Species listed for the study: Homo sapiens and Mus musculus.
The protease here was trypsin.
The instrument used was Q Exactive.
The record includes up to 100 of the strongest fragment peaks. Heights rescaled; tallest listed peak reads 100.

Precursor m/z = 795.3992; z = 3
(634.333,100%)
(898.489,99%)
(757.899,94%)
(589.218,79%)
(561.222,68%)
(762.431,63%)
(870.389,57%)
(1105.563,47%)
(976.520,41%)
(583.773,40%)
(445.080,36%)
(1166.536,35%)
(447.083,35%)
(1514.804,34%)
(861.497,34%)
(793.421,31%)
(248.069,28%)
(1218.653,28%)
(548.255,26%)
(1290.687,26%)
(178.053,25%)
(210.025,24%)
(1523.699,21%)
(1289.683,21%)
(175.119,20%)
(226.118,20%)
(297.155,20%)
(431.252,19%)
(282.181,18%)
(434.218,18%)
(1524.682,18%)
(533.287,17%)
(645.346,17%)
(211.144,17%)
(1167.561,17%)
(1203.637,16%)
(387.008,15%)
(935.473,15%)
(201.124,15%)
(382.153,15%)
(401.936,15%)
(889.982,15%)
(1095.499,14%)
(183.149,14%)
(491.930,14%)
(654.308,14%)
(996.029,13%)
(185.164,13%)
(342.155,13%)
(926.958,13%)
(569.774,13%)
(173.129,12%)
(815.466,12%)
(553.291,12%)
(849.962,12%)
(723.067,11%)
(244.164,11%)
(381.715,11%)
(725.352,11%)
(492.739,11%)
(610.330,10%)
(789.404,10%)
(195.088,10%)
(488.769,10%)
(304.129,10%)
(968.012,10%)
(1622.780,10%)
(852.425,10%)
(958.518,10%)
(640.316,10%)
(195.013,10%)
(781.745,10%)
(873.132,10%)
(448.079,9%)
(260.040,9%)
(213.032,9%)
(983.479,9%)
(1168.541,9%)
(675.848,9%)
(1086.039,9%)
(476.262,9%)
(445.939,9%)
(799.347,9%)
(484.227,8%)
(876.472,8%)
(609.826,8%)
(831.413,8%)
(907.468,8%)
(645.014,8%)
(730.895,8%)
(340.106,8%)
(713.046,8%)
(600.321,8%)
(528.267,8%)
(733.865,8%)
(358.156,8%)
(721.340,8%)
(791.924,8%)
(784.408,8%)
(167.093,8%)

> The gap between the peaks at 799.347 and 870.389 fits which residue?
The two peaks differ by 71.042; this matches alanine (A), residue mass 71.037.

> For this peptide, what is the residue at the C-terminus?
Arginine (R).

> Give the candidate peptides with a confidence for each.
* SC[Carbamidomethyl]FGHPLAPQALEDVKTVVC[Carbamidomethyl]R (prob. 99%)

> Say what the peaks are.
- 175.119: y1
- 434.218: y3
- 533.287: y4
- 634.333: y5
- 762.431: y6
- 381.715: y6^2+
- 861.497: y7
- 431.252: y7^2+
- 976.520: y8
- 488.769: y8^2+
- 1105.563: y9
- 553.291: y9^2+
- 1218.653: y10
- 609.826: y10^2+
- 1289.683: y11
- 645.346: y11^2+
- 1514.804: y13
- 757.899: y13^2+
- 793.421: y14^2+
- 849.962: y15^2+
- 898.489: y16^2+
- 713.046: y19^3+
- 248.069: b2
- 589.218: b5
- 799.347: b7
- 870.389: b8
- 484.227: b9^2+
- 1095.499: b10
- 548.255: b10^2+
- 1166.536: b11
- 583.773: b11^2+
- 640.316: b12^2+
- 1523.699: b14
- 1622.780: b15
- 958.518: y8-H2O
- 784.408: y14-H2O^2+
- 889.982: y16-NH3^2+
- 561.222: a5
- 789.404: p-H2O^3+
- 167.093: internal-GH-CO
- 173.129: internal-TV-CO
- 183.149: internal-PL-CO
- 195.088: internal-GH
- 201.124: internal-TV
- 211.144: internal-PL
- 226.118: internal-PQ
- 282.181: internal-PLA
- 297.155: internal-APQ
- 342.155: internal-FGH
- 654.308: internal-PQALED
- 610.330: y10^2+ isotope
- 1290.687: y11 isotope